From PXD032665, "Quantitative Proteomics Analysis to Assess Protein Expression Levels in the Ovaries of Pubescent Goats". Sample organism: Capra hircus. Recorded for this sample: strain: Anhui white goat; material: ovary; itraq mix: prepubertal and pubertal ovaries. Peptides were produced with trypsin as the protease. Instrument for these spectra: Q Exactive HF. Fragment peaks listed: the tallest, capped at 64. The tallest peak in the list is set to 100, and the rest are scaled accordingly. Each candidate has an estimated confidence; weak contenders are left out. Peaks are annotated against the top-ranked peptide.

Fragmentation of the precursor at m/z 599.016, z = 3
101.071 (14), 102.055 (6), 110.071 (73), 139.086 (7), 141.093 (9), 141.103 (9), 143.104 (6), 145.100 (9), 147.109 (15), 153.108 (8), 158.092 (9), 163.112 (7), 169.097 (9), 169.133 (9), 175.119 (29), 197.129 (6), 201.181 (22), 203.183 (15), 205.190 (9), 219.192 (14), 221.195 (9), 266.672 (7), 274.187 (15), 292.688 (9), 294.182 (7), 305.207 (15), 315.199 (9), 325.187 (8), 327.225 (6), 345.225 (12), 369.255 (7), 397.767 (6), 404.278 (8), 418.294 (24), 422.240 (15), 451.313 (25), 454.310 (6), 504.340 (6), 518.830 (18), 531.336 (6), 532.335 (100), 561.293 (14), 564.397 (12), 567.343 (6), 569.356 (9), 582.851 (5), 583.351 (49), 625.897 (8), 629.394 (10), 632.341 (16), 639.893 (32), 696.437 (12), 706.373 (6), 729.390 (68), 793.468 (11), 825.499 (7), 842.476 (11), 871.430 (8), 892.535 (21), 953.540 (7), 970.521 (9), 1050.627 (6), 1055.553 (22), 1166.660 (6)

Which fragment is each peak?
b_2 = 532.335, y_7 = 729.390, y_1 = 175.119, b_1 = 418.294, y_6 = 632.341, int PPVQ = 422.240, y_5 = 561.293, imm(Q) = 101.071, y_3 = 345.225, y_8 = 842.476, b_3 = 629.394, y_1-NH3 = 158.092, y_9 = 970.521, int PVQ = 325.187, b_5 = 825.499, int PPV = 294.182, imm(E) = 102.055, a_2 = 504.340, y_11 = 1166.660

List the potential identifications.
(itraq8)-LNPPVQLPASEGLR
Reliability: 0.99
Alternative assignments: nothing close

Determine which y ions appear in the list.
y1, y3, y5, y6, y7, y8, y9 and y11.

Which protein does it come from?
Microtubule associated protein 1S (MAP1S, A0A452FB19), residues 194 to 207 (other genes whose proteins hold it: 1).

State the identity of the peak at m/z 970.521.
It is y_9 at m/z 970.521: the last 9 residues (QLPASEGLR), charge 1+.

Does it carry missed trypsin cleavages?
There are none.